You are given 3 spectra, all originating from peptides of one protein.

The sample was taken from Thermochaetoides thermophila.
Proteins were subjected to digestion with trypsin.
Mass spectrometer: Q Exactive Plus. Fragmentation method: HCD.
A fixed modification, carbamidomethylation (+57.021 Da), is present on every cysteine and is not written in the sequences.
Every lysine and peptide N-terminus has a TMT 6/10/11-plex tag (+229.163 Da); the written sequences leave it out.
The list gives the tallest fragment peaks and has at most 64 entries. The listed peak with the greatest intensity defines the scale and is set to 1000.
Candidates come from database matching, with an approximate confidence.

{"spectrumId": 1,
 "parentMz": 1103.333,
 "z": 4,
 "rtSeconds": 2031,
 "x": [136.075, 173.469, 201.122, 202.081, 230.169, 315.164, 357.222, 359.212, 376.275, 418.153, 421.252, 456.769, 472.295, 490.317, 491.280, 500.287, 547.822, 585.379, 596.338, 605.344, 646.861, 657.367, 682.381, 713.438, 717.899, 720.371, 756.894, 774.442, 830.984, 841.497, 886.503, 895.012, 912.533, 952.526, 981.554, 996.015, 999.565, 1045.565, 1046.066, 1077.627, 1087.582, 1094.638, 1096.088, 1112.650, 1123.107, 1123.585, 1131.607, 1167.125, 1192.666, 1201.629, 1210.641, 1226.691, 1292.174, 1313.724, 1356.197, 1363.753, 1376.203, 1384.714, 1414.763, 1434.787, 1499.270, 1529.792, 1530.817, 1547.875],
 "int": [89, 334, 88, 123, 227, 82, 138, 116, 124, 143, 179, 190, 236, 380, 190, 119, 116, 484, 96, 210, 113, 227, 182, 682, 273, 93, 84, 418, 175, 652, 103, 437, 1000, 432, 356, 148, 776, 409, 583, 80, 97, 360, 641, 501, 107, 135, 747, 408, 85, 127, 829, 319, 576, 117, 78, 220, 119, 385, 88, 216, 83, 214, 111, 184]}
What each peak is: b6 at 912.533, y18^2 at 1210.641, b7 at 999.565, y16^2 at 1131.607, b4 at 713.438, b5 at 841.497, y15^2 at 1096.088, y14^2+i at 1046.066, y19^2 at 1292.174, b8 at 1112.650, b3 at 585.379, y12^2 at 895.012, y13^2 at 952.526, y10^2 at 774.442, y14^2 at 1045.565, y17^2 at 1167.125, y21^2 at 1384.714, y2 at 490.317, b8-18 at 1094.638, b7-18 at 981.554, b9 at 1226.691, y9^2 at 717.899, b2 at 472.295, cleaved tag at 230.169, y8 at 1363.753, y9 at 1434.787, b12 at 1529.792, y3 at 605.344, y10 at 1547.875, y8^2 at 682.381, y11^2 at 830.984, internal NSTD at 418.153, y18-18^2 at 1201.629, y1 at 376.275, internal NS at 202.081, y21-17^2 at 1376.203, b10 at 1313.724, b1 at 359.212, y7^2 at 646.861, y12-17^2 at 886.503, y15-17^2 at 1087.582, y6^2 at 596.338, y4 at 720.371, Y immonium at 136.075, internal SL at 201.122, b11 at 1414.763, internal SLN at 315.164, y5 at 1077.627, y20^2 at 1356.197
What it could be: {"EILQQASLNSTDLGQYSAATWDQILAATNKDDNK": "99%"}

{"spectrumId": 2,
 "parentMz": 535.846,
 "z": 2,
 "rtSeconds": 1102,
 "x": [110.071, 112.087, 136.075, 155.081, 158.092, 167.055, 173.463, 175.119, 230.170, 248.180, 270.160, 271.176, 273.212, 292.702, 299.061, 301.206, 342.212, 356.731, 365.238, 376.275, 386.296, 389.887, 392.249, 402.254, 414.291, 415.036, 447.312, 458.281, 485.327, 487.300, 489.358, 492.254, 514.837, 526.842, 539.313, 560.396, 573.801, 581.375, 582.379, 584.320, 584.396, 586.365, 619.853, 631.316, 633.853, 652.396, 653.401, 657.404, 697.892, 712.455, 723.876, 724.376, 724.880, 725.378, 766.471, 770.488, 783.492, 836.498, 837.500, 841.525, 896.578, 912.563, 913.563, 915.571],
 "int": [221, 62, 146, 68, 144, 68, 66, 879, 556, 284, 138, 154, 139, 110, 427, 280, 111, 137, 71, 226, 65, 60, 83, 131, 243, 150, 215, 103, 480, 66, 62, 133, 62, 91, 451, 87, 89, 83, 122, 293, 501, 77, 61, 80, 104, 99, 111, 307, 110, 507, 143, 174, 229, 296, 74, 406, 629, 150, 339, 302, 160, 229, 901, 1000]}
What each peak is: y1 at 175.119, b6 at 783.492, cleaved tag at 230.170, b5 at 712.455, b4 at 584.396, b3 at 485.327, y7 at 770.488, y6 at 657.404, b1 at 301.206, b2 at 414.291, b7 at 896.578, y2-17 at 271.176, y1-17 at 158.092, a1 at 273.212, y3-17 at 342.212, parent-18^2 at 526.842, y5 at 586.365, b6-17 at 766.471, y4 at 487.300, a2 at 386.296, R-17 immonium at 112.087
What it could be: {"AIAVQALR": "99%"}

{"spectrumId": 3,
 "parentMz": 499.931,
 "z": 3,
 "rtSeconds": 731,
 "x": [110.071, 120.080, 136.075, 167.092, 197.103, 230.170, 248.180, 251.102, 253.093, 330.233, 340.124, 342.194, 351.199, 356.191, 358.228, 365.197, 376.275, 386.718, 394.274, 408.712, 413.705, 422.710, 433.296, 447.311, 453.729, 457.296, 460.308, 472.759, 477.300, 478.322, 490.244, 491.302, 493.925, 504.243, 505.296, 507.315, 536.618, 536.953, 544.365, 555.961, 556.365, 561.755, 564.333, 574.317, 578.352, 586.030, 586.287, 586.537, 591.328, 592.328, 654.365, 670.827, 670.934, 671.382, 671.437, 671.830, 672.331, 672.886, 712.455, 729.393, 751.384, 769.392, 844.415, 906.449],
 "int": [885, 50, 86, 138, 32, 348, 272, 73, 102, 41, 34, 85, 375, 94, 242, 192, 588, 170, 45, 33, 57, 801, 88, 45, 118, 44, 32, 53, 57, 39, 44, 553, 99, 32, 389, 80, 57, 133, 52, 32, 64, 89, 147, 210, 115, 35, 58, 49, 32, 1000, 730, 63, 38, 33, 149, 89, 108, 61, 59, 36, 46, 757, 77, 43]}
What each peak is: b3 at 592.328, H immonium at 110.071, b5^2 at 422.710, y4 at 769.392, y3 at 654.365, y1 at 376.275, y2 at 491.302, b2 at 505.296, cleaved tag at 230.170, b1 at 358.228, b3-18 at 574.317, b4^2 at 365.197, a3 at 564.333, y5^2 at 453.729, internal HD at 253.093, parent-18^3 at 493.925, b4-18^2 at 356.191, b7^2 at 561.755, Y immonium at 136.075, b5 at 844.415, b5-18^2 at 413.705, a2 at 477.300, F immonium at 120.080, y4-18 at 751.384, y5 at 906.449, a1 at 330.233, b4 at 729.393, internal SHD at 340.124, b6^2 at 504.243
What it could be: {"QFSHDYDK": "99%"}

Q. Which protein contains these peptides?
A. Putative TATA binding protein interacting protein (CTHT_0027780, G0S784, Chaetomium thermophilum).

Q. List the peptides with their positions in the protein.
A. QFSHDYDK (976-983), EILQQASLNSTDLGQYSAATWDQILAATNKDDNK (1027-1060), AIAVQALR (1095-1102).

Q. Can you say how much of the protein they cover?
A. Coverage 4% (50/1353 residues).